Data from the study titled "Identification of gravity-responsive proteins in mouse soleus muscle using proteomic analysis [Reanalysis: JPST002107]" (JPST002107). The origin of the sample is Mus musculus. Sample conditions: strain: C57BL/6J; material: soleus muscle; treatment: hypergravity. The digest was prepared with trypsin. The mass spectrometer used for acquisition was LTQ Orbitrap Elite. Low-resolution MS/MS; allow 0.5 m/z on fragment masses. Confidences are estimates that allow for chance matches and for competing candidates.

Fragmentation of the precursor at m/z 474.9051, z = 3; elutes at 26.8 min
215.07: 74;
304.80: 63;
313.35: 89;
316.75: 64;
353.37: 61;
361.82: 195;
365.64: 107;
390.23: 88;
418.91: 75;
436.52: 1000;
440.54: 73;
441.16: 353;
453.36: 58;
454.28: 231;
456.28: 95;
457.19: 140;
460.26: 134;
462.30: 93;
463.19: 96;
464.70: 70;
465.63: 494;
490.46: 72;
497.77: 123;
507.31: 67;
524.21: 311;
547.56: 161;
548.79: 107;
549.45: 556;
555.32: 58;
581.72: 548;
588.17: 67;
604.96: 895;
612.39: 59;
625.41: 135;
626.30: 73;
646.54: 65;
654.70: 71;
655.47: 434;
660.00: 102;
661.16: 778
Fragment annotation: 549.45 = y4; 353.37 = y5++; 454.28 = y7++; 497.77 = y8++; 547.56 = y9++; 604.96 = y10++; 655.47 = y11++; 215.07 = b2
Potential peptides:
* ITDVSSDRC(cam)TIR [high]
Mods: carbamidomethylation on C9; Elemental formula: C56H99N19O22S; Share of listed intensity explained: 30%; Bond coverage: 7 of 11; Protein: Titin (Ttn, A2ASS6); Species: Mus musculus; Measured neutral mass: 1421.693 Da